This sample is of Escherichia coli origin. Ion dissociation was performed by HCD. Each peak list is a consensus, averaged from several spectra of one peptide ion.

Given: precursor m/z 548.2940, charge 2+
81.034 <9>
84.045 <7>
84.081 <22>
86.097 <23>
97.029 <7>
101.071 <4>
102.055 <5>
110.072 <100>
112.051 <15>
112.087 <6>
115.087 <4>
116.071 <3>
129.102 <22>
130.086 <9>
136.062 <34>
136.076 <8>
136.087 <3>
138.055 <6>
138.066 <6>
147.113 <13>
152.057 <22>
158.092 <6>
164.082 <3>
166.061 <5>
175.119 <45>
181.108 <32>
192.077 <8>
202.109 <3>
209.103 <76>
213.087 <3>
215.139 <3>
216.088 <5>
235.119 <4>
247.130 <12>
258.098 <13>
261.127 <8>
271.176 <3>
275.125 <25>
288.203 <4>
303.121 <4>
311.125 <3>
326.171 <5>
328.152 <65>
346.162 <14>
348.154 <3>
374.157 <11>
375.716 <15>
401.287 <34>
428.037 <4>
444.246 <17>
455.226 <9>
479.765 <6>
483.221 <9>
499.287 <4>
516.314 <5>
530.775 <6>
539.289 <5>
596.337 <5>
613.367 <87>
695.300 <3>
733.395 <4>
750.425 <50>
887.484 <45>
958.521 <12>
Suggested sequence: HAHHPDILR (near certain)
Modified residues: none
Elemental formula: C48H74N18O12
Protein's organism: Escherichia coli
Residues whose order the peaks leave open: none
Explained peaks: immonium L/I at 86.097; immonium H at 110.072; immonium R-NH3 at 112.087; y1-NH3 at 158.092; y1 at 175.119; a2 at 181.108; b2 at 209.103; int(PD) at 213.087; int(HP) at 235.119; int(HH-CO) at 247.130; y2-NH3 at 271.176; int(HH) at 275.125; y2 at 288.203; int(PDI) at 326.171; b3-H2O at 328.152; b3 at 346.162; b6 2+ at 348.154; y6 2+ at 375.716; y3 at 401.287; y7 2+ at 444.246; a4 at 455.226; y8 2+ at 479.765; b4 at 483.221; y4-NH3 at 499.287; y4 at 516.314; parent-H2O 2+ at 539.289; y5-NH3 at 596.337; y5 at 613.367; b6 at 695.300; y6-NH3 at 733.395; y6 at 750.425; y7 at 887.484; y8 at 958.521